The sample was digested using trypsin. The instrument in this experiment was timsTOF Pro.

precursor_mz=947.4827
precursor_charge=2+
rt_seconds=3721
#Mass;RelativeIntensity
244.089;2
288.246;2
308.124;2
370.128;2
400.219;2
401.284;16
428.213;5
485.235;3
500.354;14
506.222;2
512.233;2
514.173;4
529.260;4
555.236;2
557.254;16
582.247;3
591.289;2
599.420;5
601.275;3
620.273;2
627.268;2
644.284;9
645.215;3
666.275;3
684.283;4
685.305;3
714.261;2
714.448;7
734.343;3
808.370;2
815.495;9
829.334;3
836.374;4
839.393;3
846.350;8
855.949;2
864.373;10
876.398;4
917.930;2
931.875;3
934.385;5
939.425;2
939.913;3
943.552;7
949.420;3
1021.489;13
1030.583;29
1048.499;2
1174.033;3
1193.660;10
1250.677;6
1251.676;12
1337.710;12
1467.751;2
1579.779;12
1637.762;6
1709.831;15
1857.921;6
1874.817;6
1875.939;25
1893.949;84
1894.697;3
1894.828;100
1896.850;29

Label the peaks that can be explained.
y3 +LLR 401.284
y4 +V 500.354
y5 +V 599.420
y6 +D 714.448
y7 +T 815.495
y8 +Q 943.552
y9 +S 1030.583
y10 +Y 1193.660
y11 +G 1250.677
y12 +S 1337.710
y15 +ENE 1709.831
b4 428.213
b5 +E 557.254
b6 +S 644.284
b8 +GY 864.373
b6-NH3 627.268
b7-NH3 684.283
b8-H2O 846.350
b9-NH3 934.385
a4 400.219
a5 529.260
a8 836.374
parent 1893.949
internal SGY 308.124

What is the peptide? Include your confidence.
ALENESGYSQTDVVLLR (prob. 99%)

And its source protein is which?
SEA domain-containing protein (LOC110486203, A0A8K9UPW7, Oncorhynchus mykiss), residues 1141 to 1157 (not unique: other genes encoding it, 4).

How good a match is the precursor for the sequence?
The m/z should be 947.4813 in theory, so the error is +1.5 ppm.

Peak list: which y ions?
y3, y4, y5, y6, y7, y8, y9, y10, y11, y12 and y15.